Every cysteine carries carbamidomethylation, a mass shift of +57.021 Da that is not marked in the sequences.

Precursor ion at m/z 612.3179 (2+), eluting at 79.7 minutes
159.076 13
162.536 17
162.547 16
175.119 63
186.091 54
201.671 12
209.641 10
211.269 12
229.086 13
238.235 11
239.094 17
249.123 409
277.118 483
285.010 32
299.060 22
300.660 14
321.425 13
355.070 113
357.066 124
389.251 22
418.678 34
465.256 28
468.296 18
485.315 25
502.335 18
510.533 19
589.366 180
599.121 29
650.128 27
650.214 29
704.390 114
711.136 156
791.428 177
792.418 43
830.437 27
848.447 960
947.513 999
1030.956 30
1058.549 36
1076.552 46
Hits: {"FEVGSDSLTIR": "very high, 99%"}
Modified residues: none
Calculated monoisotopic mass: 1222.6194 Da
Precursor error: +1.5 ppm
Stretches of unproven order: T9-I10
Peak assignments: 175.119: y1+, 249.123: a2+, 277.118: b2+, 389.251: y3+, 465.256: y9-H2O++, 502.335: y4+, 589.366: y5+, 704.390: y6+, 791.428: y7+, 830.437: y8-H2O+, 848.447: y8+, 947.513: y9+, 1058.549: y10-H2O+, 1076.552: y10+

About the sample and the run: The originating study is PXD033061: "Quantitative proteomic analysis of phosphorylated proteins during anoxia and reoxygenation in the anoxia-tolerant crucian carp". The sample originates from Carassius carassius. Brain tissue lysed, acetone-precipitated, reduced, alkylated and trypsin-digested; phosphopeptides enriched on TiO2; nano-LC C18 50 cm, 180 min gradient; Q Exactive data-dependent top-10 HCD, label-free quantitation. Sample conditions: material: brain; extract: phosphopeptides (TiO2 enrichment). Proteolytic enzyme: trypsin. The data come from Q Exactive.